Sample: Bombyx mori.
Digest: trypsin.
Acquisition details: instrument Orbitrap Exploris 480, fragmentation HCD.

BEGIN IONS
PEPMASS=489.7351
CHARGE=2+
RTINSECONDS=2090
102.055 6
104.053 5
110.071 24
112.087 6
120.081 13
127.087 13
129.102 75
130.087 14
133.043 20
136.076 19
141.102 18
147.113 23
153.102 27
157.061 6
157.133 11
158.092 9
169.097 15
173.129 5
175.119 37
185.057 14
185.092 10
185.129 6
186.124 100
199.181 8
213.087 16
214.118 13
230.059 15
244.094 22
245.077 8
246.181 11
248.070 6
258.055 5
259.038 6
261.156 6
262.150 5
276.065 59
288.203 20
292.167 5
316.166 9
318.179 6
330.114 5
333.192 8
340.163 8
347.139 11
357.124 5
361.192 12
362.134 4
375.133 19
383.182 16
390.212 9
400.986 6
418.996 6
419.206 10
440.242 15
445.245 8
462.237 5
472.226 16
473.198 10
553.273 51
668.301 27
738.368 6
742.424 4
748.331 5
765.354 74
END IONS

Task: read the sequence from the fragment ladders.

The neutral mass calculated from the precursor m/z 489.7351 and charge 2+ is 977.456 Da.

Take water plus a proton (19.018) as the start and read the y series from the C-terminus:
y1 175.119: +156.101 = R
y2 262.150: +87.031 = S
y3 333.192: +71.042 = A
y4 390.212: +57.020 = G
y5 553.273: +163.061 = Y
y6 668.301: +115.028 = D
y7 765.354: +97.053 = P
Step from the final y ion to the whole peptide (MH+): 213.11 = a gap that may be G + R, or N + V (this step gives no order)

Reading, N- to C-terminus: <213.11>PDYGASR (unresolved stretches are given as masses).

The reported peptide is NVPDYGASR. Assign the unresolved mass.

213.11 = NV (calculated 213.111)
Calculated mass 977.457 Da; observed 977.456 Da.

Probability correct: 99%
Peak labels:
112.087	imm. R-17
136.076	imm. Y
158.092	y1-17
175.119	y1
186.124	a2
214.118	b2
262.150	y2
316.166	y3-17
333.192	y3
383.182	y7(2+)
390.212	y4
553.273	y5
668.301	y6
748.331	y7-17
765.354	y7